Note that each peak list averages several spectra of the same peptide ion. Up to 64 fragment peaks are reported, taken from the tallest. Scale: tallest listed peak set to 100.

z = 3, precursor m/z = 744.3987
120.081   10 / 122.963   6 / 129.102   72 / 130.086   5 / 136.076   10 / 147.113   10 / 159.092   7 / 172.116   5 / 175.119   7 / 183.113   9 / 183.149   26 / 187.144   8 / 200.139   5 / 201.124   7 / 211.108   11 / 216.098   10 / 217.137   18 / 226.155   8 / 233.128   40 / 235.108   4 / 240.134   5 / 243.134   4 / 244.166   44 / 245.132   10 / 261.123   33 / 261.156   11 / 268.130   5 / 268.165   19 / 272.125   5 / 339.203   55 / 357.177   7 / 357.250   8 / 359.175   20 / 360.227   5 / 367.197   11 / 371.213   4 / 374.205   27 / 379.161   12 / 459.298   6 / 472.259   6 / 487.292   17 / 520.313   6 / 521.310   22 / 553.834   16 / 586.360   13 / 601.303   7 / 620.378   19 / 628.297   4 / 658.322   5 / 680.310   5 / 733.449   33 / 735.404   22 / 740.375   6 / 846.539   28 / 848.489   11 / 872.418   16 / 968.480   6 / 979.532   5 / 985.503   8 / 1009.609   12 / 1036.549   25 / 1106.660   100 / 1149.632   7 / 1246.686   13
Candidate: MLNLEGVDIPLGMISQYLPK
Confidence: 99%
Other candidates: none
Modified residues: none
Cleavages seen: 16 of 19
Order taken from the database: M1-L2, V7-D8, S15-Q16
Matched peaks:
147.113 y1
244.166 y2
357.250 y3
520.313 y4
735.404 y6
848.489 y7
979.532 y8
1036.549 y9
1149.632 y10
1246.686 y11
245.132 b2
359.175 b3
472.259 b4
601.303 b5
658.322 b6
872.418 b8
985.503 b9
129.102 y1-H2O
130.086 y1-NH3
226.155 y2-H2O
968.480 b9-NH3
217.137 a2
268.165 int(PLG)
272.125 int(GVD)
357.177 int(NLE)
374.205 int(YLP)
379.161 int(SQY)
136.076 immonium Y

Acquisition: This one is from Escherichia coli. Fragmentation technique: HCD.